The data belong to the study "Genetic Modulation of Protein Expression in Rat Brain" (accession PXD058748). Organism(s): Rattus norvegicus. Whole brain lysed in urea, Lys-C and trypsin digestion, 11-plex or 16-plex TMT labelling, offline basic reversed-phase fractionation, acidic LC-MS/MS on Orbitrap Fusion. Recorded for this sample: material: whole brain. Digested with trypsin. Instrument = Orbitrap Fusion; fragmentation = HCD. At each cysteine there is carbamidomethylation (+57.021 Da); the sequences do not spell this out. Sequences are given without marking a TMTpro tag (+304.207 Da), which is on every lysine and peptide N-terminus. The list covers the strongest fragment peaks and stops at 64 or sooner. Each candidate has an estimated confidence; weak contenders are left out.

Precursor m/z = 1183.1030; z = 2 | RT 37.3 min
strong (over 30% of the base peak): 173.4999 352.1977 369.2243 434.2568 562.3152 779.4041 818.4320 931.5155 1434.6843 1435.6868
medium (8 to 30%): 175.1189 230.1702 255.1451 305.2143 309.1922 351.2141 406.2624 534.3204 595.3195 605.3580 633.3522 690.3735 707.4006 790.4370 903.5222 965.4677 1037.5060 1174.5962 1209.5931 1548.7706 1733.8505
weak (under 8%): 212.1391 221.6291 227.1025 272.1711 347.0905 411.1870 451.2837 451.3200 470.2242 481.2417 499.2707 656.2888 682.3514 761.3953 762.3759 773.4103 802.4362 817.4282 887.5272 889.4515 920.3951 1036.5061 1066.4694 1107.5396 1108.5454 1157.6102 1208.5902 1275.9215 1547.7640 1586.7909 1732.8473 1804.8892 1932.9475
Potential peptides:
- EQAGQIPETAAGEPSPEPPR (prob. 99%)
PTMs: only the fixed ones; Error: +1.4 ppm; Neutral mass: 2364.191 Da; Order taken from the database: P7-E8, G12-E13, P16-E17
Peak annotations: 175.1189 [y1] | 227.1025 [internal PE] | 255.1451 [y2-NH3] | 272.1711 [y2] | 305.2143 [tag ion] | 351.2141 [y3-H2O] | 352.1977 [y3-NH3] | 369.2243 [y3] | 406.2624 [a1] | 411.1870 [internal EPSP] | 434.2568 [b1] | 470.2242 [internal PETAA] | 481.2417 [y4-NH3] | 534.3204 [a2] | 562.3152 [b2] | 595.3195 [y5] | 605.3580 [a3] | 633.3522 [b3] | 682.3514 [y6] | 690.3735 [b4] | 761.3953 [y7-H2O] | 762.3759 [y7-NH3] | 779.4041 [y7] | 790.4370 [a5] | 818.4320 [b5] | 903.5222 [a6] | 931.5155 [b6] | 965.4677 [y9] | 1036.5061 [y10] | 1037.5060 [y10 M+1] | 1107.5396 [y11] | 1108.5454 [y11 M+1] | 1157.6102 [b8] | 1174.5962 [precursor-NH3²⁺] | 1208.5902 [y12] | 1434.6843 [y14] | 1435.6868 [y14 M+1] | 1547.7640 [y15] | 1548.7706 [y15 M+1] | 1586.7909 [b13] | 1732.8473 [y17]